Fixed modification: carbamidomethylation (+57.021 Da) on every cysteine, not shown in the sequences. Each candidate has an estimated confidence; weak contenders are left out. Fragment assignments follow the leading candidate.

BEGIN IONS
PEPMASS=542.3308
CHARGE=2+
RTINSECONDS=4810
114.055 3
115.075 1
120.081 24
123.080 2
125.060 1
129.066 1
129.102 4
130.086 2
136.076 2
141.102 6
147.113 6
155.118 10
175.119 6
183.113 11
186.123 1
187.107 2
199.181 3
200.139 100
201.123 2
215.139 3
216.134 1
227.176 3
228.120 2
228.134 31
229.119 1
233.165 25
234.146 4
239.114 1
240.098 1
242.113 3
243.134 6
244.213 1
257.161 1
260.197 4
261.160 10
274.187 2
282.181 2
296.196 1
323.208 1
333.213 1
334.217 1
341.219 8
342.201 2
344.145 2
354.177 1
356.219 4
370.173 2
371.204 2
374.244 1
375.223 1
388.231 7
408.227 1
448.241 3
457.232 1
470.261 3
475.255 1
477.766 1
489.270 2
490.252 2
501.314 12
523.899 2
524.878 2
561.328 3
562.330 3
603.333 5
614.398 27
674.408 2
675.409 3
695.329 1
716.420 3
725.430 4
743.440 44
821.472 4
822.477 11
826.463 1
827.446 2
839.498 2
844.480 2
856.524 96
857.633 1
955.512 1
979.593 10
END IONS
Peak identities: 175.119: y1 +R, 274.187: y2 +V, 388.231: y3 +N, 501.314: y4 +L, 614.398: y5 +L, 743.440: y6 +E, 856.524: y7 +L, 228.134: b2 +NI, 341.219: b3 +L, 470.261: b4 +E, 257.161: y2-NH3, 371.204: y3-NH3, 725.430: y6-H2O, 839.498: y7-NH3, 323.208: b3-H2O, 200.139: a2, 199.181: int(IL-CO), 215.139: int(LE-CO), 227.176: int(IL), 243.134: int(LE), 356.219: int(ILE)
Top candidate: NILELLNVR (near certain, 99%)
Precursor mass error: +2.1 ppm
Explained intensity: 63%
Bond coverage: 7 of 8
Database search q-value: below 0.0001
Source protein: Rho-GAP domain-containing protein (EHI_136460, C4M2B5)
Residues: 45-53
Species: Entamoeba histolytica
Precursor neutral mass: 1082.647 Da
Likely co-fragmented peptide: FIFLIDVSK [z=2] - 147.113: y1, 234.146: y2, 261.160: b2, 333.213: y3, 408.227: b3, 448.241: y4, 561.328: y5, 674.408: y6, 821.472: y7

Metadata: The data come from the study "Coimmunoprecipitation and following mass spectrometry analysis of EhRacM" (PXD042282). Sample source (organism): Entamoeba histolytica HM-1:IMSS. The sample: strain: HM-1:IMSS; material: trophozoites; genotype: HA-EhRacM overexpression; treatment: DSP crosslinking; medium: BIS medium; extract: anti-HA co-immunoprecipitation eluate. Protease: trypsin. Data were collected on Orbitrap Fusion Lumos.